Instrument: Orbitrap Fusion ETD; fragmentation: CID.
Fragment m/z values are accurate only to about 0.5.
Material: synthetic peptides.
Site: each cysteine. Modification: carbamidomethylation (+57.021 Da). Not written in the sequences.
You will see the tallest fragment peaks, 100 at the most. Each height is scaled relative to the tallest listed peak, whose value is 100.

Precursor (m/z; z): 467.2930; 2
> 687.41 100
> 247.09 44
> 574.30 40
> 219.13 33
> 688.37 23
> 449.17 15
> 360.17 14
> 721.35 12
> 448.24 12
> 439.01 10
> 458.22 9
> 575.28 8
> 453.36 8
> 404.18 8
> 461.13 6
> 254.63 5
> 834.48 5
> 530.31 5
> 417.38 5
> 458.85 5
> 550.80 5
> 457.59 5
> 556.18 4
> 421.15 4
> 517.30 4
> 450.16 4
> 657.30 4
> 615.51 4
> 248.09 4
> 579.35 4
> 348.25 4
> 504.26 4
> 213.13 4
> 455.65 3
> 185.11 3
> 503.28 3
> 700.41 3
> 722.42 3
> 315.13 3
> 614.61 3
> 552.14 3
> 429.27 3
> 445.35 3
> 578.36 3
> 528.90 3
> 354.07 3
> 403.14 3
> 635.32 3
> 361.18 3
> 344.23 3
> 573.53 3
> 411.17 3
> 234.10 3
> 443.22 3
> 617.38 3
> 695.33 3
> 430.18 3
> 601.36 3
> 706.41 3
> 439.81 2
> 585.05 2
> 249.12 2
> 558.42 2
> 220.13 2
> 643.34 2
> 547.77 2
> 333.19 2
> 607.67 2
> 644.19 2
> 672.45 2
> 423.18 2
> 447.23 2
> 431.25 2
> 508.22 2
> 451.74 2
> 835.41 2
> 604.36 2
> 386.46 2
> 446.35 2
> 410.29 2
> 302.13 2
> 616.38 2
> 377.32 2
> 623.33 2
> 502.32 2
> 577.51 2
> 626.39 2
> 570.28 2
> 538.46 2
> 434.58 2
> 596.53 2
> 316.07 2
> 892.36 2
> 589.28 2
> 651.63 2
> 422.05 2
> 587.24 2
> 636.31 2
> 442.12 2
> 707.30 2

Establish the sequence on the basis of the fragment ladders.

The precursor appears at m/z 467.2930 with charge 2+; its neutral mass is 932.571 Da.

y series from the C-terminal end, starting value H2O + H+ (19.018):
y2 234.10: +215.08 = a gap that fits K/Q + S, or N + T (order open)
y3 333.19: +99.09 = V
y4 404.18: +70.99 = A
y5 517.30: +113.12 = L/I
y6 574.30: +57.00 = G
y7 687.41: +113.11 = L/I
y8 834.48: +147.07 = F
Intact peptide (MH+) less the final y ion: 99.10 = V

Reading the b ions from the N-terminus, with a proton (1.007) as the start:
b2 247.09: +246.08 = a gap that fits D + M, or F + V, or M(+15.99) + V (order open)
b3 360.17: +113.08 = L/I
b5 530.31: +170.14 = a gap that fits A + V, or G + L/I (order open)
b6 601.36: +71.05 = A
b7 700.41: +99.05 = V
From the last b ion to the whole peptide (MH+ - H2O): 215.16 = a gap that fits K/Q + S, or N + T (order open)

From these steps alone: VFLGLAV[gap 215.08]. L stands for leucine or isoleucine, which have the same mass.

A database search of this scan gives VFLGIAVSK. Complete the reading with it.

Gap 215.08 -> SK (215.127)
Total: 932.570 Da calculated, 932.571 Da from the precursor.

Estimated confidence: 99%
Peaks accounted for:
687.41,y7+
247.09,b2+
574.30,y6+
219.13,a2+
688.37,y7+ iso1
360.17,b3+
458.22,parent-H2O++
575.28,y6+ iso1
404.18,y4+
834.48,y8+
530.31,b5+
517.30,y5+
700.41,b7+
315.13,y3-H2O+
361.18,b3+ iso1
234.10,y2+
601.36,b6+
333.19,y3+
835.41,y8+ iso1